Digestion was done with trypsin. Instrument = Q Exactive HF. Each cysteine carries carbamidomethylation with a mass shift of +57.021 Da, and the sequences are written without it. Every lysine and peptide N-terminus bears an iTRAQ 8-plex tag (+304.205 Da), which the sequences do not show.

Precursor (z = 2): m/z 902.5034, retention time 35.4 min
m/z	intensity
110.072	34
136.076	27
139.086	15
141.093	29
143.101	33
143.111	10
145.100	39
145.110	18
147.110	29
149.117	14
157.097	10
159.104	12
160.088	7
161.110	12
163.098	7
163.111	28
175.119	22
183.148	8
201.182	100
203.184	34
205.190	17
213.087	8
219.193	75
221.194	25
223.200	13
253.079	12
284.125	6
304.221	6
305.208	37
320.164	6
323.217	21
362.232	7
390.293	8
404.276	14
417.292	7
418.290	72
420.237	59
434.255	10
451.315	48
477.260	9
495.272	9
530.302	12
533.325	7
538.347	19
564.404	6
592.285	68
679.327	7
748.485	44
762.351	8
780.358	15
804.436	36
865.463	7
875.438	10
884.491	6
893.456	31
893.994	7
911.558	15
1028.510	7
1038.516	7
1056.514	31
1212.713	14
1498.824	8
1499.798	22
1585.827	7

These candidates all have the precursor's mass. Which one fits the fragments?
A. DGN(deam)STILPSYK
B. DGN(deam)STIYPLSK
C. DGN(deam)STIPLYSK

B (DGN(deam)STIYPLSK). Tally of matched b and y ions: 9 for A, 12 for B and 10 for C.

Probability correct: 0.99
Ions assigned:
451.32: y1
538.35: y2
748.49: y4
911.56: y5
1212.71: y8
420.24: b1
477.26: b2
592.29: b3
679.33: b4
780.36: b5
893.46: b6
1056.51: b7
762.35: b5-H2O
875.44: b6-H2O
1038.52: b7-H2O
893.99: precursor-NH3^2
136.08: imm. Y